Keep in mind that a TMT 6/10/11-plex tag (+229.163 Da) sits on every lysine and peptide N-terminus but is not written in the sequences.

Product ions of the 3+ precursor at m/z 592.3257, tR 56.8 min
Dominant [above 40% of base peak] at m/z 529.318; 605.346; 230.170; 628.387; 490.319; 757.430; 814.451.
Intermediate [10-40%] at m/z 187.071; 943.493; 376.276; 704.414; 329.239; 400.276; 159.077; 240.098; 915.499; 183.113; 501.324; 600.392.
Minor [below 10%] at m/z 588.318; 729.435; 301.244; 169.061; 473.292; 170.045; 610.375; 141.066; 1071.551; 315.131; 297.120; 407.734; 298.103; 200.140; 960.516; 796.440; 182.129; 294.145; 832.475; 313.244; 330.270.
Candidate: VAEVEGEQVDNK
ID confidence: 0.99
Modifications: only the fixed ones | Elemental formula: C70[13C]8H129N17[15N]2O27 | Precursor error: +2.2 ppm | Explained intensity: 92% | Bonds covered: 11 of 11 | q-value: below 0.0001 | Protein match: Mitochondrial proton/calcium exchanger protein (LETM1, O95202) | Taxon: Homo sapiens | Residues the ladder does not order: none
Fragment annotation: 159.08 -> internal EG-CO, 169.06 -> internal EG-H2O, 187.07 -> internal EG, 230.17 -> intact tag, 297.12 -> internal GEQ-H2O, 301.24 -> a1+, 315.13 -> internal GEQ, 329.24 -> b1+, 376.28 -> y1+, 400.28 -> b2+, 407.73 -> y5-H2O++, 473.29 -> y2-NH3+, 490.32 -> y2+, 501.32 -> a3+, 529.32 -> b3+, 588.32 -> y3-NH3+, 600.39 -> a4+, 605.35 -> y3+, 610.38 -> b4-H2O+, 628.39 -> b4+, 704.41 -> y4+, 729.44 -> a5+, 757.43 -> b5+, 796.44 -> b6-H2O+, 814.45 -> b6+, 832.48 -> y5+, 915.50 -> a7+, 943.49 -> b7+, 1071.55 -> b8+

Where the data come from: The sample material stems from Homo sapiens. Conditions of this sample: strain: HUDEP2; material: cells; mixed conditions: wild type and HBB knockout. The proteins underwent trypsin digestion. Spectra were recorded on LTQ Orbitrap using HCD fragmentation.